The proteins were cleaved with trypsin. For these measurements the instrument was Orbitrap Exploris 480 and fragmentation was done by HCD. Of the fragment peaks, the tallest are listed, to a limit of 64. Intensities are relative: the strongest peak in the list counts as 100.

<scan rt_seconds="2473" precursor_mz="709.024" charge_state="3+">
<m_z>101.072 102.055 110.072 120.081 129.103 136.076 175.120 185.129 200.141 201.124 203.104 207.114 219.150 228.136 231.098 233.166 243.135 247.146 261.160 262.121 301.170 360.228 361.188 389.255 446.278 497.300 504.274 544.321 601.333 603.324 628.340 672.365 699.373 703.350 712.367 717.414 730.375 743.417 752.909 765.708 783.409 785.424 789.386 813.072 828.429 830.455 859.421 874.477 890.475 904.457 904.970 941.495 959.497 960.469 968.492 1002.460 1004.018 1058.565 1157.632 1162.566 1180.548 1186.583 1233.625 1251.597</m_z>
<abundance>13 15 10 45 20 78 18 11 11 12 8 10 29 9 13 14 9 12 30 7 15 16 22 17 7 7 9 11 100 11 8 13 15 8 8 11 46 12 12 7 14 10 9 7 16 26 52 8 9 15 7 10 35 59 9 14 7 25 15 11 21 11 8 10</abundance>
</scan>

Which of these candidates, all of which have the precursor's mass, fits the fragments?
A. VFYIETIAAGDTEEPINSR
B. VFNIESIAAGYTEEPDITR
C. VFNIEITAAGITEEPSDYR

B, i.e. VFNIESIAAGYTEEPDITR. b and y ions matched in the spectrum: 2 for A, 14 for B and 4 for C.

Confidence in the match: confident, 99%
Peak labels:
imm E	102.055
imm F	120.081
imm Y	136.076
y1	175.120
internal IA	185.129
internal NI-CO	200.141
internal SI	201.124
internal TE-CO	203.104
a2	219.150
internal NI	228.136
internal TE	231.098
internal IE	243.135
b2	247.146
internal FN	262.121
y5(2+)	301.170
b3	361.188
y3	389.255
y4	504.274
y5	601.333
b5	603.324
p-NH3(3+)	703.350
y6-H2O	712.367
y6	730.375
b7-H2O	785.424
y7	859.421
b8	874.477
y8	960.469
y10	1180.548
y11	1251.597